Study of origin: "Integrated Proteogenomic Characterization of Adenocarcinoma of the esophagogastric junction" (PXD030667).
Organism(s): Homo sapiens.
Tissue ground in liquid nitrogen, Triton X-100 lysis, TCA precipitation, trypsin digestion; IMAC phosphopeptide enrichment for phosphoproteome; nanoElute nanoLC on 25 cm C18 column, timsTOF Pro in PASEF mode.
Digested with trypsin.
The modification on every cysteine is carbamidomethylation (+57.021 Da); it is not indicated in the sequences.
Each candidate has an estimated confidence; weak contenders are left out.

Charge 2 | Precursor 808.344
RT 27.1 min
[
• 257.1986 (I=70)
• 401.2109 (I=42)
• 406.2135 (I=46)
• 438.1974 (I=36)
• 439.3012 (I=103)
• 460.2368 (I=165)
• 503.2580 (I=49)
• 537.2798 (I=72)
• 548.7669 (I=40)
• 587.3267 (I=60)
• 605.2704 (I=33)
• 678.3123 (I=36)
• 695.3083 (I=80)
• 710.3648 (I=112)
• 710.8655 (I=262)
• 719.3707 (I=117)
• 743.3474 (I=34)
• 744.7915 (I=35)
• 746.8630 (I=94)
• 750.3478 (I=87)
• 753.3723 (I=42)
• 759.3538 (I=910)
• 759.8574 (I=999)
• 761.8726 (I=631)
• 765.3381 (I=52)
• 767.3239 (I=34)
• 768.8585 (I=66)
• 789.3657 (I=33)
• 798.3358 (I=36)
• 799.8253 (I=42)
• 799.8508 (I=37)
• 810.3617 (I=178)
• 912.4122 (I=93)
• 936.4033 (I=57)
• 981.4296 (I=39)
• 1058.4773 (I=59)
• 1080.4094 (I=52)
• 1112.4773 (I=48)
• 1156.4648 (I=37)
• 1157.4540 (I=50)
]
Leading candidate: KKT(+79.97)VS(+79.97)FSSMPSEK
ID confidence: 99%
Mods: phosphorylation on T3 and phosphorylation on S5 | Explained intensity: 55% | Backbone bonds with an ion: 6 of 12 | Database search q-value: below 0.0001 | From protein: Inactive phospholipase C-like protein 1 (PLCL1, Q15111) | Location: 91-103 | Organism: Homo sapiens | Measured neutral mass: 1614.673 Da
Peak annotations: 460.2368 is y4, 678.3123 is y6, 765.3381 is y7, 912.4122 is y8, 257.1986 is b2, 537.2798 is b4, 1156.4648 is b9, 981.4296 is y9-H3PO4, 695.3083 is y12-H3PO4++, 439.3012 is b4-H3PO4, 753.3723 is b6-H3PO4, 1058.4773 is b9-H3PO4, 759.3538 is p-H3PO4++, 799.8253 is p-NH3++, 759.8574 is p-H3PO4++ M+1